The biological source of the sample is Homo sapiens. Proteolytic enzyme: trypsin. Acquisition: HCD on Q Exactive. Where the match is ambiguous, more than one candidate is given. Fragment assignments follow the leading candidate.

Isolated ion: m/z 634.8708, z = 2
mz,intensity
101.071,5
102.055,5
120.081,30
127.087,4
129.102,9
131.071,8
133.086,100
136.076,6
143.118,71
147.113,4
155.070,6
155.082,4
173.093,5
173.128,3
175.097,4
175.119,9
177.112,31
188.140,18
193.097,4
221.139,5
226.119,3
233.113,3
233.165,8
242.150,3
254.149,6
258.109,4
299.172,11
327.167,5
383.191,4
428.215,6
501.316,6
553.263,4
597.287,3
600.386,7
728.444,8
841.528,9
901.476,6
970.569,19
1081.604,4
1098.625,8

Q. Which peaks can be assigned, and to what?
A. y1 175.119, y4 501.316, y5 600.386, y6 728.444, y7 841.528, y8 970.569, y9 1098.625, b2 299.172, b3 428.215, y9-NH3 1081.604, a1 143.118, immonium Q 101.071, immonium E 102.055

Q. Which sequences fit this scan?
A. [+57.0215]-LQELQVNLVR 0.90

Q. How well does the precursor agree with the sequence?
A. Calculated m/z: 634.8697; error: +1.7 ppm.

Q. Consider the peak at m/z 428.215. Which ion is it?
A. Ion: b3. m/z: 428.215. Corresponds to the first 3 residues (LQE), charge 1+.